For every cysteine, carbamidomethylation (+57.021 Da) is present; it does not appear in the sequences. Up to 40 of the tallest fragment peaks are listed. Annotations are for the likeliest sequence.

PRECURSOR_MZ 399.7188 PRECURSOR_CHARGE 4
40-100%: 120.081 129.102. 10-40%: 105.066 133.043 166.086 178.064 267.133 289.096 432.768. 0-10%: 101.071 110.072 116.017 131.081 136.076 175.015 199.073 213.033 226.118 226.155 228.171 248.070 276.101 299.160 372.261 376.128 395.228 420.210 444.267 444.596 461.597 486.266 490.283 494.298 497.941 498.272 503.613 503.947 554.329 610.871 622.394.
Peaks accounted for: 166.086 (y1); 267.133 (y2); 395.228 (y3); 494.298 (y4); 622.394 (y5); 432.768 (y7++); 490.283 (y8++); 554.329 (y9++); 610.871 (y10++); 503.613 (y12+++); 248.070 (b2); 376.128 (b3); 486.266 (int KDNK); 101.071 (Q immonium); 120.081 (F immonium); 133.043 (C(cam) immonium); 503.947 (y12+++ isotope)
Best match: SCQIKDNKKVKTF
Conf.: very strong, 99%
PTMs: only the fixed ones | Chemical formula: C69H118N20O21S | Error: -2.5 ppm | Share of listed intensity explained: 46% | Observed mass: 1594.846 Da | Residues whose order the peaks leave open: N7-K8

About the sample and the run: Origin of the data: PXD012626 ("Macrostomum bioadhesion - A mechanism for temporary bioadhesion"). Origin (species): Macrostomum lignano. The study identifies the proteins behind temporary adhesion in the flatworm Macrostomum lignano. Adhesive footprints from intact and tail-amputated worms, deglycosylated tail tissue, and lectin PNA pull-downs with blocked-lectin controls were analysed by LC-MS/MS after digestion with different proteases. Protease: chymotrypsin. For these measurements the instrument was Q Exactive and fragmentation was done by HCD.